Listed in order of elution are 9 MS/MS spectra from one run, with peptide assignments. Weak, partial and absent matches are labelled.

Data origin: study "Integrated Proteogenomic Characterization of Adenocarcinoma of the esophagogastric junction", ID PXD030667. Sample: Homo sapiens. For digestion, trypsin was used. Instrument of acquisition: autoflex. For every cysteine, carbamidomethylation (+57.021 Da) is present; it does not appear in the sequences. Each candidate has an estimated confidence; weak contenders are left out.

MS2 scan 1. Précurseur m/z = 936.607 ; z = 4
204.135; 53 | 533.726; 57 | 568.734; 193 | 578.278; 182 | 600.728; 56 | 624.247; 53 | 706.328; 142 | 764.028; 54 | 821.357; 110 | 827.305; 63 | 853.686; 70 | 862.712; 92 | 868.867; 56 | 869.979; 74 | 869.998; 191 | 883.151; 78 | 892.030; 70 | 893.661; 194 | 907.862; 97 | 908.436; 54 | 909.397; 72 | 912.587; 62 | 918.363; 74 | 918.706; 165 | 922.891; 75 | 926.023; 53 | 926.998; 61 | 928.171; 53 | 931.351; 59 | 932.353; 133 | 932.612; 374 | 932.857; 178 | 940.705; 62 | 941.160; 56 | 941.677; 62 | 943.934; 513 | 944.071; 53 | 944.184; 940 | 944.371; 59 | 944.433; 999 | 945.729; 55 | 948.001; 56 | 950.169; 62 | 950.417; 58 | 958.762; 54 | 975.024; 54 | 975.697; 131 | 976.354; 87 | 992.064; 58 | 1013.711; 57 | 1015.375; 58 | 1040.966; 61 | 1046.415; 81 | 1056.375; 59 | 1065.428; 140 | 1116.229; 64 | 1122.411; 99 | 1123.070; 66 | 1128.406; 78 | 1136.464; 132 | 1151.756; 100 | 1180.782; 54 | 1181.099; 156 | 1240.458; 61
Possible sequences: {"FKPHPS[+79.9663]NMMS[+79.9663]KLSSEDEEEDEAEDDQSEASGK": "speculative, 10%", "FKPHPSNMMS[+79.9663]KLS[+79.9663]SEDEEEDEAEDDQSEASGK": "speculative, 10%", "FKPHPSNMMS[+79.9663]KLSS[+79.9663]EDEEEDEAEDDQSEASGK": "speculative, 10%", "FKPHPS[+79.9663]NMMSKLS[+79.9663]SEDEEEDEAEDDQSEASGK": "speculative, 10%"}
Measured neutral mass: 3742.399 Da
Peak annotations, assuming the first:
204.135: y2
568.734: y11(2+)
578.278: y6
624.247: y12-H2O(2+)
706.328: y7
821.357: y8
869.998: b21(3+)
893.661: b22(3+)
918.363: y9-H2O
932.353: prec-NH3(4+)
932.612: prec-NH3(4+) iso1
932.857: y17-H2O(2+)
975.024: b24(3+)
1065.428: y10
1136.464: y11
1151.756: b29(3+)
1180.782: b30(3+)

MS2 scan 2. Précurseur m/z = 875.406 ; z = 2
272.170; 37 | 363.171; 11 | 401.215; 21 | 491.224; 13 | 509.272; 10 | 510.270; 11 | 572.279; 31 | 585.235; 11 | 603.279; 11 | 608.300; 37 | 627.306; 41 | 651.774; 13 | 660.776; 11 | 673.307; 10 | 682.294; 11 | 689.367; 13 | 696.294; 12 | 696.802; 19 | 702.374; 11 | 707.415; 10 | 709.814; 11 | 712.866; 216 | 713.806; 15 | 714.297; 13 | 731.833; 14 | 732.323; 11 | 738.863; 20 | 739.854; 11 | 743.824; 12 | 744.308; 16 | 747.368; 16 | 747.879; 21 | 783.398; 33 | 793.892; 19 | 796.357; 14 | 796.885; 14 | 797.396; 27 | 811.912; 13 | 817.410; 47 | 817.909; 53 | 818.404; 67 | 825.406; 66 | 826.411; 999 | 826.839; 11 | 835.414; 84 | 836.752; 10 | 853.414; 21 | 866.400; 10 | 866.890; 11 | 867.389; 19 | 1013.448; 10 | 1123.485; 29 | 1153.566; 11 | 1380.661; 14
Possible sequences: {"SAS[+79.9663]PLALCSRPEEPR": "firm, 98%"}
Taxon: Homo sapiens | Measured neutral mass: 1748.797 Da
Peak annotations:
272.170: y2
401.215: y3
509.272: b6-H3PO4
572.279: y9(2+)
627.306: y5
712.866: y12(2+)
747.368: y13-H3PO4(2+)
783.398: y6
796.357: y13(2+)
826.411: prec-H3PO4(2+)
853.414: y7-NH3
866.400: prec-H2O(2+)
866.890: prec-NH3(2+)
867.389: prec-NH3(2+) iso1
1013.448: y8-NH3
1123.485: b10
1380.661: b13-H3PO4

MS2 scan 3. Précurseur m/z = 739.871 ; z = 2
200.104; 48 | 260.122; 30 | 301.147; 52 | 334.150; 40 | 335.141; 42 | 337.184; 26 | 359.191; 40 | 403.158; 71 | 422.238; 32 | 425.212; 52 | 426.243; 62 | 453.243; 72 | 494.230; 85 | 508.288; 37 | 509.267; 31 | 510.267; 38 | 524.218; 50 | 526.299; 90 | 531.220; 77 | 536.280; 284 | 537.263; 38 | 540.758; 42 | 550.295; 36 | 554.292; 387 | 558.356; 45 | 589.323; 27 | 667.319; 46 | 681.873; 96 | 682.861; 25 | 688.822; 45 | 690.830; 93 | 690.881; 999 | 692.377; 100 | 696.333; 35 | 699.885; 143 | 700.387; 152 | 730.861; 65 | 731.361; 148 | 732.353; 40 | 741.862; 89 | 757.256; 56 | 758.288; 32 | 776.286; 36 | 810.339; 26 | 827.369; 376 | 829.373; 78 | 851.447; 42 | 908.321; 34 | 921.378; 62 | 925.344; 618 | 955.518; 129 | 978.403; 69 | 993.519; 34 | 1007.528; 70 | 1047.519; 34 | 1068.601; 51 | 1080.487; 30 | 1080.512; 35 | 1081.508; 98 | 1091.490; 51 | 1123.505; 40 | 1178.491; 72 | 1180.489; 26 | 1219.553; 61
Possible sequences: {"RSS[+79.9663]LPNGEGLQLK": "tentative, 60%", "RS[+79.9663]SLPNGEGLQLK": "speculative, 35%"}
Taxon: Homo sapiens | Measured neutral mass: 1477.727 Da
Peak annotations, assuming the first:
426.243: b4-H3PO4
524.218: b4
526.299: y10-NH3(2+)
558.356: y5
690.881: prec-H3PO4(2+)
730.861: prec-H2O(2+)
731.361: prec-NH3(2+)
921.378: b8
955.518: y9
978.403: b9
993.519: b10-H3PO4
1068.601: y10
1091.490: b10
1219.553: b11

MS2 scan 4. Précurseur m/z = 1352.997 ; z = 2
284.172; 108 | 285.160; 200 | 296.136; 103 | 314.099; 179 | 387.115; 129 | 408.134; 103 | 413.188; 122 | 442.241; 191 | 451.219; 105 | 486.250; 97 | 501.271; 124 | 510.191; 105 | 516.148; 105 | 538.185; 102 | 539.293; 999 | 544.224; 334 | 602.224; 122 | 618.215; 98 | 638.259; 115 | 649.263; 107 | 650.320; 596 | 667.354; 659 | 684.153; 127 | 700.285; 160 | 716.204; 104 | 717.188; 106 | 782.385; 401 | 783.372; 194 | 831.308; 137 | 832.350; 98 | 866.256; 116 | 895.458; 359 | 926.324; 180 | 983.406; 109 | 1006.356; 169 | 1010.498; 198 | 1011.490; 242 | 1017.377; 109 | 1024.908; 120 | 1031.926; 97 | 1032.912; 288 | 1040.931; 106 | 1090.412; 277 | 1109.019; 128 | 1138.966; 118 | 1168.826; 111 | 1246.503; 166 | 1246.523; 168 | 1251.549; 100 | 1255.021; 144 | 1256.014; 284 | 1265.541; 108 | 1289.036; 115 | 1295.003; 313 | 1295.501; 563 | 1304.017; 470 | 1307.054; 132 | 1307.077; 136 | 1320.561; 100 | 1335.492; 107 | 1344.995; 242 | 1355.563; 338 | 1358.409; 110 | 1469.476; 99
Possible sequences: {"EADIDSS[+79.9663]DES[+79.9663]DIEEDIDQPSAHK": "tentative, 60%", "EADIDS[+79.9663]SDES[+79.9663]DIEEDIDQPSAHK": "speculative, 25%"}
Taxon: Homo sapiens | Measured neutral mass: 2703.979 Da
Peak annotations, assuming the first:
284.172: y2
296.136: internal-SAH
442.241: y4
539.293: y5
544.224: b5
650.320: y6-NH3
667.354: y6
700.285: b7-H3PO4
782.385: y7
783.372: y14-H3PO4(2+)
832.350: y14(2+)
895.458: y8
1010.498: y9
1251.549: y11-NH3
1304.017: prec-H3PO4(2+)

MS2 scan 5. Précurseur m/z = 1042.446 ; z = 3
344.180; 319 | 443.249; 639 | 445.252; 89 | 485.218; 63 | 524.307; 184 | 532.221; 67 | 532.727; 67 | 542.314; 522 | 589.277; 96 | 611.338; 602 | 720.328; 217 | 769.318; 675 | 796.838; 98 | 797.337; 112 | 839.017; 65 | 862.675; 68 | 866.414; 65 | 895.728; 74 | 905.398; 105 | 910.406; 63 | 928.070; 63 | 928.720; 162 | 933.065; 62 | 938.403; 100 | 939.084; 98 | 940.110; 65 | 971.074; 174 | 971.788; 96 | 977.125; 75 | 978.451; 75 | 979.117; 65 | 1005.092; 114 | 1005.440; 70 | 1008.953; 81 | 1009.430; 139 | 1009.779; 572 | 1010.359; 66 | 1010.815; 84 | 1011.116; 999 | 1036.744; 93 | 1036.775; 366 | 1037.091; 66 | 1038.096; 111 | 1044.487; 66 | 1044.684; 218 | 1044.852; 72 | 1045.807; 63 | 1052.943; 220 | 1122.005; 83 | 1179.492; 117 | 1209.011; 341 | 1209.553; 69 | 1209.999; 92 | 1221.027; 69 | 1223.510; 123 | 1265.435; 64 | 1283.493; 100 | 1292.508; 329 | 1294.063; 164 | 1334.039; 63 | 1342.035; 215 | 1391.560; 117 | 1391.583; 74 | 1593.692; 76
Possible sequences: {"TLEVVS[+79.9663]PSQSVTGSAGHTPYYQS[+79.9663]PTDEK": "fair, 75%"}
Measured neutral mass: 3124.316 Da
Peak annotations:
344.180: b3
443.249: b4
524.307: b5-H2O
542.314: b5
589.277: y5
611.338: b6-H3PO4
971.074: y26(3+)
1009.430: y18(2+)
1009.779: prec-H3PO4(3+)
1036.775: prec-NH3(3+)
1052.943: y19(2+)
1209.011: y22(2+)
1283.493: y23-H2O(2+)
1292.508: y23(2+)
1342.035: y24(2+)
1391.583: y25(2+)

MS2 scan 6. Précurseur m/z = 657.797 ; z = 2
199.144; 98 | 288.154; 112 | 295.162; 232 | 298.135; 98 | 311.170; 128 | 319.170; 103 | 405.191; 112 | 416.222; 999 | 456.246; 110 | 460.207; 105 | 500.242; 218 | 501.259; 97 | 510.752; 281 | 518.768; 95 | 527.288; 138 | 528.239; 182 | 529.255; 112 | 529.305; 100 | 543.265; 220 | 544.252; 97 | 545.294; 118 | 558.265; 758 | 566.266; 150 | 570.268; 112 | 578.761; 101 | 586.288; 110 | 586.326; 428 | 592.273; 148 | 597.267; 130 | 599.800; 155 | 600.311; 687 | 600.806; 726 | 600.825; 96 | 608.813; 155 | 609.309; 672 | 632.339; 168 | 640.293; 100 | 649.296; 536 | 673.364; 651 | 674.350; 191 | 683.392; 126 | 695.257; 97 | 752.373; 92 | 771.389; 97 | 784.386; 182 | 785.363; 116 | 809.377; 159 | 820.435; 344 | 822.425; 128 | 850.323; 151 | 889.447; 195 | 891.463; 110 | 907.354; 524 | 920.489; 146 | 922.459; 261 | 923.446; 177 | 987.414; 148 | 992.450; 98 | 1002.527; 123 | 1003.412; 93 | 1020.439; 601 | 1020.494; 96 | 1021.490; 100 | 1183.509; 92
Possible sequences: {"KQEGT[+79.9663]PEGLYL": "good, 90%"}
Taxon: Homo sapiens | Measured neutral mass: 1313.579 Da
Peak annotations:
295.162: y2
405.191: b8-H3PO4(2+)
543.265: b10-H3PO4(2+)
608.813: prec-H3PO4(2+)
649.296: prec-NH3(2+)
673.364: y6-H2O
809.377: b8-H3PO4
850.323: b7
907.354: b8
922.459: b9-H3PO4
992.450: a9
1003.412: b9-NH3
1020.439: b9
1183.509: b10

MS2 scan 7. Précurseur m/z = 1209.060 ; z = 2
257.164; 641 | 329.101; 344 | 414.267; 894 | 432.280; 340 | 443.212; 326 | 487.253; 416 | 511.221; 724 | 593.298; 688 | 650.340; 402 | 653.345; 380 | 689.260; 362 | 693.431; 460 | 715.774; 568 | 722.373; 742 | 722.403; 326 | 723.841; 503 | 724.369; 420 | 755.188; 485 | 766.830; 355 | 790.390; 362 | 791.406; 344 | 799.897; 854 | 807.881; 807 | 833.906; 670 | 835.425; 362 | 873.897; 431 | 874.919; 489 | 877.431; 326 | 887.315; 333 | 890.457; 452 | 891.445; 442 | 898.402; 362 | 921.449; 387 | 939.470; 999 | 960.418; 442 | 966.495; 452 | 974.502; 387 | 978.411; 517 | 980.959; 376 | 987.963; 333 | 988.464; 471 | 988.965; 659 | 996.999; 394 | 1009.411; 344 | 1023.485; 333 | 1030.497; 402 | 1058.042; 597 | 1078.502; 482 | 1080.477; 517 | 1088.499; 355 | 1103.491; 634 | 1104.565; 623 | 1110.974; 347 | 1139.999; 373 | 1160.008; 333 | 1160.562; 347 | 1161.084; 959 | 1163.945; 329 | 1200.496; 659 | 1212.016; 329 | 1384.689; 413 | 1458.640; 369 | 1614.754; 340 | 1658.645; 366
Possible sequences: {"IEEAPLSPSENDHPEFIVS[+79.9663]VK": "tentative, 60%", "IEEAPLSPS[+79.9663]ENDHPEFIVSVK": "speculative, 25%", "IEEAPLS[+79.9663]PSENDHPEFIVSVK": "speculative, 5%"}
Taxon: Homo sapiens | Measured neutral mass: 2416.105 Da
Peak annotations, assuming the first:
414.267: y4-H3PO4
443.212: b4
653.345: b6
722.373: b7-H2O
790.390: y14-H3PO4(2+)
833.906: y15-H3PO4(2+)
873.897: y15-H2O(2+)
890.457: y16-H3PO4(2+)
974.502: y18-H3PO4(2+)
987.963: y17(2+)
988.464: y17(2+) iso1
988.965: y17(2+) iso2
1023.485: y18(2+)

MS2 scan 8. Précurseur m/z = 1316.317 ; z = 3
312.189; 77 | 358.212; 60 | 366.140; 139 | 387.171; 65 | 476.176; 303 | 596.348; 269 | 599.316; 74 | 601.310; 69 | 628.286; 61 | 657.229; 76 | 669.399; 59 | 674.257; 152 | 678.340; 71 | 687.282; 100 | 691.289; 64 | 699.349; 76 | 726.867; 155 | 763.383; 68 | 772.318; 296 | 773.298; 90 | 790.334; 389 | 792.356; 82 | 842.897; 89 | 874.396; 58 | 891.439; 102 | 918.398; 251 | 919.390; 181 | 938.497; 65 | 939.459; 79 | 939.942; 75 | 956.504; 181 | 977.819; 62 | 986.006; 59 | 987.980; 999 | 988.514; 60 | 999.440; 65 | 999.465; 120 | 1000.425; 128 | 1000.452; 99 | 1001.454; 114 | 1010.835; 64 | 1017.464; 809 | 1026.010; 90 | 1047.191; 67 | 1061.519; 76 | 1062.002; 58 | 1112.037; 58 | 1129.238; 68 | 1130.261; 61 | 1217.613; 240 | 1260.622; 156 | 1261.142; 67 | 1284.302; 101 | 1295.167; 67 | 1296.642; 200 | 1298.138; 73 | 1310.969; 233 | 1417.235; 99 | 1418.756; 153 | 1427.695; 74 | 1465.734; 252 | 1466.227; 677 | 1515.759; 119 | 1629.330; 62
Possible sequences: {"GSMEASQVQVPLEASPITFPPPCAPERPPIS[+79.9663]PVPGAR": "good, 90%"}
Measured neutral mass: 3945.929 Da
Peak annotations:
312.189: internal-PIT
476.176: b5
596.348: y6
674.257: b7-NH3
678.340: y12(2+)
726.867: y13(2+)
772.318: b8-H2O
773.298: b8-NH3
790.334: b8
918.398: b9
939.459: y17(2+)
987.980: y18(2+)
999.465: b10-H2O
1000.452: b10-NH3
1001.454: b10-NH3 iso1
1017.464: b10
1061.519: y19(2+)
1112.037: y20(2+)
1260.622: y23(2+)
1427.695: b14
1465.734: y27(2+)
1466.227: y27(2+) iso1

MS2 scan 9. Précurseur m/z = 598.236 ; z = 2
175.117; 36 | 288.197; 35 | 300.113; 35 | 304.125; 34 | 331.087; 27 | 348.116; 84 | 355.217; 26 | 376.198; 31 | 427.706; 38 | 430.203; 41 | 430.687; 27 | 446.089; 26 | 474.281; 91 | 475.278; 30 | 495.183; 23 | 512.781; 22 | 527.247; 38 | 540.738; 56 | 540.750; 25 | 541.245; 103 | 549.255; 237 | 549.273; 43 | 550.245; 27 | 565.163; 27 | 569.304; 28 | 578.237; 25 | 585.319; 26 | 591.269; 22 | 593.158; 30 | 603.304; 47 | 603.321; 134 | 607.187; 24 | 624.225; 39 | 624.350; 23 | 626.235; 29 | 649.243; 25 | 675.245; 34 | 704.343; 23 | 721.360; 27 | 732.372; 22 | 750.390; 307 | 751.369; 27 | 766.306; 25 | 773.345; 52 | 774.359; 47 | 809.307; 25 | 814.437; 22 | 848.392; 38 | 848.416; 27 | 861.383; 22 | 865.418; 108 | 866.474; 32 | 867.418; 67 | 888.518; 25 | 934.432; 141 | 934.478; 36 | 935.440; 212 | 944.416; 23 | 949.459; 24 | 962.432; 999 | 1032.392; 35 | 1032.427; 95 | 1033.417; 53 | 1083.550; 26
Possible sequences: {"YS[+79.9663]DFEWLR": "firm, 99%"}
Taxon: Homo sapiens | Measured neutral mass: 1194.457 Da
Peak annotations:
175.117: y1
288.197: y2
348.116: b3-H3PO4
446.089: b3
474.281: y3
495.183: b4-H3PO4
549.255: prec-H3PO4(2+)
565.163: a4
585.319: y4-H2O
593.158: b4
603.321: y4
624.225: b5-H3PO4
732.372: y5-H2O
750.390: y5
848.392: y6-NH3
865.418: y6
934.432: y7-H3PO4
1032.427: y7